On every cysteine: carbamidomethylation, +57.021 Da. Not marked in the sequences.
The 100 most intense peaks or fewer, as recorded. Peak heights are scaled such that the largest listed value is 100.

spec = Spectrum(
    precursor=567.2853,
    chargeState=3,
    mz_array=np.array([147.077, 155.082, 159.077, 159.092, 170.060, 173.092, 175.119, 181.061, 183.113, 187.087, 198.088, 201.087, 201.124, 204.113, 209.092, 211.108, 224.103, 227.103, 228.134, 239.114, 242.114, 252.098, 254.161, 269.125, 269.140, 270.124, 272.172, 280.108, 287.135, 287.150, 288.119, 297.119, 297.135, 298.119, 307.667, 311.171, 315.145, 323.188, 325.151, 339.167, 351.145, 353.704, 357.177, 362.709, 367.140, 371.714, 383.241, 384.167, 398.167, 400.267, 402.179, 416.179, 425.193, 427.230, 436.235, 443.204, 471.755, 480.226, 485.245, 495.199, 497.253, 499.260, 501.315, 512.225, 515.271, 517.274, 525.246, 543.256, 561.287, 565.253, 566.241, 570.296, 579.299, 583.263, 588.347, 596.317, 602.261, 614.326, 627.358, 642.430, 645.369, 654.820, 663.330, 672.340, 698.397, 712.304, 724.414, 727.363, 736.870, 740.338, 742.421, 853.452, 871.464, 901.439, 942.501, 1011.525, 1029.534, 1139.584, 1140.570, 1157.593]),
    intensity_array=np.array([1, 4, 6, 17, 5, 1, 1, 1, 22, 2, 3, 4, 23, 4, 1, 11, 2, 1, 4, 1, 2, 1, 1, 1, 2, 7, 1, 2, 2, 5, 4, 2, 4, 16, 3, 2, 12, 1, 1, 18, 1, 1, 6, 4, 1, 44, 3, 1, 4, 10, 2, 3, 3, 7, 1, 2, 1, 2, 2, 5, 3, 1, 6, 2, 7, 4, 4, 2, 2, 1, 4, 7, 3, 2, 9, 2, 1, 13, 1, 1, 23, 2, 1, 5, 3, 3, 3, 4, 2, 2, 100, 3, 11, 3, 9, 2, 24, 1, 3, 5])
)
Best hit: EVQWQSAEPGSTPRK
Conf.: 99%
Other contenders: none
Molecular formula: C73H114N22O25
Matched intensity: 75%
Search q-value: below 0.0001
Residues the ladder does not order: E1-Q3, P13-K15
Ion assignments:
| m/z | ion |
|---|---|
| 742.421 | y_7 |
| 371.714 | y_7 2+ |
| 1029.534 | y_10 |
| 645.369 | y_6 |
| 201.124 | a_2 |
| 339.167 | b_3-H2O |
| 159.092 | Imm-W |
| 315.145 | int QW |
| 871.464 | y_8 |
| 211.108 | b_2-H2O |
| 400.267 | y_3 |
| 942.501 | y_9 |
| 588.347 | y_5 |
| 427.230 | y_8-H2O 2+ |
| 515.271 | y_10 2+ |
| 570.296 | y_11-H2O 2+ |
| 357.177 | b_3 |
| 501.315 | y_4 |
| 159.077 | int SA |
| 672.340 | y_12 2+ |
| 1157.593 | y_11 |
| 287.150 | int QW-CO |
| 362.709 | y_7-H2O 2+ |
| 201.087 | int AE |
| 288.119 | int SAE |
| 525.246 | b_4-H2O |
| 155.082 | int PG |
| 228.134 | int VQ |
| 727.363 | y_13-H2O 2+ |
| 1140.570 | y_11-NH3 |
| 383.241 | y_3-NH3 |
| 853.452 | y_8-H2O |
| 416.179 | int QSAE |
| 724.414 | y_7-H2O |
| 579.299 | y_11 2+ |
| 561.287 | p-H2O 3+ |
| 596.317 | int PGSTPR |
| 443.204 | int QWQ |
| 224.103 | int PGS-H2O |
| 543.256 | b_4 |
| 402.179 | int WQS |
| 1011.525 | y_10-H2O |
| 287.135 | int QSA |
| 740.338 | b_6-H2O |
| 242.114 | int PGS |
| 384.167 | int WQS-H2O |
| 209.092 | int EP-H2O |
| 323.188 | y_6 2+ |
| 663.330 | y_12-H2O 2+ |
| 1139.584 | y_11-H2O |
| 627.358 | y_6-H2O |
| 227.103 | int EP |
| 269.125 | int QSA-H2O |
| 471.755 | y_9 2+ |
| 254.161 | int PR |
| 173.092 | int AE-CO |
| 436.235 | y_8 2+ |

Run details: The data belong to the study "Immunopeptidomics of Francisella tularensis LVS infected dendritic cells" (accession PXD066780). Protease treatment was omitted before the peptides were measured. MS instrument: Q Exactive.